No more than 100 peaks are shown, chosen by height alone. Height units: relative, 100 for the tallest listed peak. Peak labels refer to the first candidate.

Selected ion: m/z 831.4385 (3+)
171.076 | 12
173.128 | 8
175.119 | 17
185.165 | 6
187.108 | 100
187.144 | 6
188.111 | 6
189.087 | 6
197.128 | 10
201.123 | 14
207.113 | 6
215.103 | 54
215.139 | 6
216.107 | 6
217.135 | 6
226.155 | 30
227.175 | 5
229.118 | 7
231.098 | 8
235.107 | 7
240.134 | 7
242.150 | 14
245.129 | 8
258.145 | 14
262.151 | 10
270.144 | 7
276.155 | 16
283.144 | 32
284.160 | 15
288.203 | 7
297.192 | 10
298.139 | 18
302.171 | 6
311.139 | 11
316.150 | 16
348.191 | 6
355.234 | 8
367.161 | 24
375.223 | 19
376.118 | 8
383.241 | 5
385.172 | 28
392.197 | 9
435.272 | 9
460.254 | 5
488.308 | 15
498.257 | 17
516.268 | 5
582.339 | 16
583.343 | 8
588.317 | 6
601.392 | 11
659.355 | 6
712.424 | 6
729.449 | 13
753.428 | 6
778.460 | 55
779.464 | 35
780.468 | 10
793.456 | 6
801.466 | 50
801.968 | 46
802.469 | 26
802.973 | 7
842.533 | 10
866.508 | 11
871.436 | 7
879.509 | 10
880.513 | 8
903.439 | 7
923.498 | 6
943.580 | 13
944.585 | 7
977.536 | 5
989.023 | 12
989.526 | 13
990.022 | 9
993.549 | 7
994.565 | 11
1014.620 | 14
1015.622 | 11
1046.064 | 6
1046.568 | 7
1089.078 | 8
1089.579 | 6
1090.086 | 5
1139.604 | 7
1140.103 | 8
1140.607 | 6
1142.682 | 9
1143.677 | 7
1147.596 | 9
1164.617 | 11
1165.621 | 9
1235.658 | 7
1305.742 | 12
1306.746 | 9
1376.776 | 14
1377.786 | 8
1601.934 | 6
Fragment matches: 276.155 y2 +EK, 375.223 y3 +V, 488.308 y4 +L, 601.392 y5 +L, 729.449 y6 +Q, 842.533 y7 +I, 943.580 y8 +T, 1014.620 y9 +A, 1142.682 y10 +Q, 1305.742 y11 +Y, 1376.776 y12 +A, 1601.934 y14 +PK, 801.466 y14²⁺, 923.498 y16²⁺ +ED, 989.023 y17²⁺ +M, 1089.078 y19²⁺ +SL, 1139.604 y20²⁺ +T, 215.103 b2 +DV, 316.150 b3 +T, 516.268 b5 +SL, 258.145 y2-H2O, 712.424 y6-NH3, 298.139 b3-H2O, 385.172 b4-H2O, 498.257 b5-H2O, 187.108 a2, 171.076 int TS-H2O, 173.128 int VT-CO, 187.144 int TI-CO, 189.087 int TS, 197.128 int TI-H2O, 201.123 int VT, 207.113 int AY-CO, 215.139 int TI, 226.155 int PK, 227.175 int LL, 229.118 int VE, 235.107 int AY, 242.150 int IQ, 284.160 int TSL-H2O, 297.192 int PKA, 302.171 int TSL, 355.234 int IQL, 376.118 int MED, 460.254 int PKAY, 588.317 int PKAYQ, 659.355 int PKAYQA, 188.111 a2+i, 216.107 b2+i, 801.968 y14²⁺+i, 802.469 y14²⁺+2i, 802.973 y14²⁺+3i, 944.585 y8+i, 989.526 y17²⁺+i, 990.022 y17²⁺+2i, 1015.622 y9+i, 1089.579 y19²⁺+i, 1090.086 y19²⁺+2i, 1140.103 y20²⁺+i, 1140.607 y20²⁺+2i, 1143.677 y10+i, 1306.746 y11+i, 1377.786 y12+i
Ranking:
  DVTSLMEDPKAYQATIQLLVEK [99%]
Modifications: none | Share of listed intensity explained: 67% | Backbone bonds with an ion: 16 of 21 | Order not shown by the fragments: D1-V2, S4-L5, E7-D8, P9-K10, E21-K22
Another precursor seems to contribute: FYTEEGNWDLAGNNTPVFFLR (3+), giving 175.119 y1, 288.203 y2, 311.139 b2, 435.272 y3, 582.339 y4, 778.460 y6, 879.509 y7, 993.549 y8, 1164.617 y10, 1235.658 y11

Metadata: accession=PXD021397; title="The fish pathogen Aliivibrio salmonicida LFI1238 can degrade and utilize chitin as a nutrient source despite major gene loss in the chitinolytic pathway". Taxon: Aliivibrio salmonicida LFI1238. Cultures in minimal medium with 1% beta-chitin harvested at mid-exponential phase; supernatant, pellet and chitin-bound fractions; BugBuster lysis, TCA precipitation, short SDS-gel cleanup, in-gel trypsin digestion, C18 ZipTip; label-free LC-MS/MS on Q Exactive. Conditions of this sample: strain: LFI1238; medium: minimal medium with 1% beta-chitin as sole carbon source; time: mid-exponential phase. Proteins were proteolysed with trypsin. Acquisition: HCD on Q Exactive.